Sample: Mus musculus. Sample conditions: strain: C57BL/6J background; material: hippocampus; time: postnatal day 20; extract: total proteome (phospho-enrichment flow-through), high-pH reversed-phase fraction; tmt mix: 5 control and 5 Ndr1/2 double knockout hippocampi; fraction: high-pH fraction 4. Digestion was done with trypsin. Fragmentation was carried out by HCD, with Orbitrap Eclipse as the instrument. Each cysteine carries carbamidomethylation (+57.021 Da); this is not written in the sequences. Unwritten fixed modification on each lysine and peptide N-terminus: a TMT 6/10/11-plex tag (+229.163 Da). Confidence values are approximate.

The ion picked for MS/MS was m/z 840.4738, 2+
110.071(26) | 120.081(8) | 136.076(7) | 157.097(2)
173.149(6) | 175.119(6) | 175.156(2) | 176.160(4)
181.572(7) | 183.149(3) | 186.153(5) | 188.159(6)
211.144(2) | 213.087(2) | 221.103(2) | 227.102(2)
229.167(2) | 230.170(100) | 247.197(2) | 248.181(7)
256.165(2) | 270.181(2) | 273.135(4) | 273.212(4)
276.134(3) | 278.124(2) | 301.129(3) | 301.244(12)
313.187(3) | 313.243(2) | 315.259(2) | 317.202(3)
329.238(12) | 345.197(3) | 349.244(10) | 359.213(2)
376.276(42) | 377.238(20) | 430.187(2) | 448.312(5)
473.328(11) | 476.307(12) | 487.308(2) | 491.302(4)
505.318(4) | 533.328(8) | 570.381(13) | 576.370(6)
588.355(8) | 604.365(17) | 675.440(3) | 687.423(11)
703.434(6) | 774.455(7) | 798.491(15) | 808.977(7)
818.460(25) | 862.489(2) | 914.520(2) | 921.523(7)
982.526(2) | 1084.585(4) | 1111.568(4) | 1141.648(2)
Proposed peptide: FVGAVDPIM(+15.99)EK
Probability: 0.80
Other possibilities: VFQVDYEPPK - 0.05
Observed mass: 1678.933 Da
Peak assignments, assuming the first:
imm. F 120.081
whole tag 230.170
a1 349.244
y1 376.276
b1 377.238
a2 448.312
b2 476.307
y2-18 487.308
y2 505.318
b3 533.328
a4 576.370
y3-64 588.355
b4 604.365
a5 675.440
b5 703.434
y5-64 798.491
b6 818.460
y5 862.489